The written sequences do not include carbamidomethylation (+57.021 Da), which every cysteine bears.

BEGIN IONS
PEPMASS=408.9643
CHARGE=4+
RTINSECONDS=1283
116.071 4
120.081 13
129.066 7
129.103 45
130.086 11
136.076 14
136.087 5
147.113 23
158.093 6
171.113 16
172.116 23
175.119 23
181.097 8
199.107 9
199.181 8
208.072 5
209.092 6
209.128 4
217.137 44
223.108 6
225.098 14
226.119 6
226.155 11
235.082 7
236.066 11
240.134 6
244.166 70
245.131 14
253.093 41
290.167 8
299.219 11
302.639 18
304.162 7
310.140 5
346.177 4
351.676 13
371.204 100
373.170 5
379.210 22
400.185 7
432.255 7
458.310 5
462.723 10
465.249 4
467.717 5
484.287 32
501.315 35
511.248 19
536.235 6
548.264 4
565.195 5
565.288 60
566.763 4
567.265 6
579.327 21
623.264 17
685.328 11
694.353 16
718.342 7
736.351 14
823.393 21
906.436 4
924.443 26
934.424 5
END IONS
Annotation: {"b3+": 371.204, "b4+": 484.287, "y7+": 924.443, "y1+": 175.119, "y4+": 579.327, "y6+": 823.393, "y8++": 511.248, "y5+": 694.353, "b2-NH3++": 120.081, "y7++": 462.723, "y4++": 290.167, "y3+": 432.255, "y2+": 304.162, "internal-PTEDFK": 718.342, "y1-NH3+": 158.093, "y7-H2O+": 906.436, "y9-NH3++": 566.763}
ID: RVDIQPTEDFKER
Confidence: confident, 99%
PTMs: none
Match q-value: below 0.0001
Source protein: Glutamate dehydrogenase (A0A068Y8H1)
Precursor neutral mass: 1631.828 Da
Order not shown by the fragments: R1-D3

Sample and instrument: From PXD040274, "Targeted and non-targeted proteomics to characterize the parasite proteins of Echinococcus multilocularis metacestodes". Biological source: Echinococcus multilocularis. The sample: material: metacestode vesicle tissue; method: nanoLC C18, Q Exactive, data-dependent label-free. The protein sample was treated with trypsin for digestion. The data were collected using HCD fragmentation.